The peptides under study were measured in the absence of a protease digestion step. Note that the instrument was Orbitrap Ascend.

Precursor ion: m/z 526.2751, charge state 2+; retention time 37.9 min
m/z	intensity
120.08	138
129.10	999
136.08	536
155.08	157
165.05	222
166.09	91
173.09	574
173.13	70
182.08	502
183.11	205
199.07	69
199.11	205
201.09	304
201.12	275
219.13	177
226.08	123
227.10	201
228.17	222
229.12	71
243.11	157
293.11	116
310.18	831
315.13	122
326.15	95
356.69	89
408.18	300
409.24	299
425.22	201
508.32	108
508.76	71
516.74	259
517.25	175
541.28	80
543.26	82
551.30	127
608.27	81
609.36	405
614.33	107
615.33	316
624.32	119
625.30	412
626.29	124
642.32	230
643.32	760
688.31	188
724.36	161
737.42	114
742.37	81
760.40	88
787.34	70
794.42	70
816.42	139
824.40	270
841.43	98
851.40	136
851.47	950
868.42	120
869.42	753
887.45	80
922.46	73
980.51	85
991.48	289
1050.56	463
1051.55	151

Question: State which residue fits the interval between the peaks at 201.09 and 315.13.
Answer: The interval measures 114.04 and matches asparagine (N), residue mass 114.04.

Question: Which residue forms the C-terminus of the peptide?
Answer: Tyrosine, symbol Y.

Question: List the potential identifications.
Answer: AENQTVVKY [firm]

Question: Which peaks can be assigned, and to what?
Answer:
y7: 851.47
y2: 310.18
a2: 173.09
immonium Y: 136.08
y1: 182.08
b6-H2O: 625.30
y5: 609.36
b2: 201.09
y3: 409.24
b7-H2O: 724.36
p: 1051.55
b3: 315.13
y6: 737.42
y4: 508.32
y8: 980.51
b7: 742.37
Probably mixed in: QEREVPEY, 2+, precursor 525.25. Ions: y3 408.18, b4 543.26, b5 642.32, b7 868.42